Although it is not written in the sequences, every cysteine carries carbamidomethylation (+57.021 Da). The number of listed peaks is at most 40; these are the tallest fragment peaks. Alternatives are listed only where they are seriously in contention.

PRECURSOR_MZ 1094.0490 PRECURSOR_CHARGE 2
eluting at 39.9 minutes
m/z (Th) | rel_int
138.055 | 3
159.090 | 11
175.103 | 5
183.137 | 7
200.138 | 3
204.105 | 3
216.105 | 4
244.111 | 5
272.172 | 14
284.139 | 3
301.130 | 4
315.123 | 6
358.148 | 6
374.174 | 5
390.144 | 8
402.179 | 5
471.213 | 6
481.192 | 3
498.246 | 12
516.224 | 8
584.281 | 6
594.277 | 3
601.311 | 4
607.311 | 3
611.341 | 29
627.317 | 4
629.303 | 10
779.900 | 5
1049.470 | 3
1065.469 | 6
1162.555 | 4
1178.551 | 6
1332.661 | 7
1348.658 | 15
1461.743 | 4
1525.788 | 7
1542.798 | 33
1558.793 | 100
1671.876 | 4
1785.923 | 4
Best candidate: SAGWNIPIGLLYCDLP[Oxidation]EPR - 30%
Neutral mass: 2186.083 Da
Assigned peaks:
- 159.090: immonium W
- 272.172: y2
- 301.130: int WN
- 402.179: b4
- 516.224: b5
- 601.311: a6
- 629.303: b6
- 779.900: y13²⁺
- 1065.469: y8
- 1178.551: y9
- 1348.658: y11
- 1461.743: y12
- 1558.793: y13
- 1671.876: y14
- 1785.923: y15

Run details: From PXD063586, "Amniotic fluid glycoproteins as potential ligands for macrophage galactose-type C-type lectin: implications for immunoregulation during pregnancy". Sampled organism(s): Homo sapiens. Sample conditions: material: amniotic fluid. The protease used was trypsin. The measurements were made on Orbitrap Exploris 480.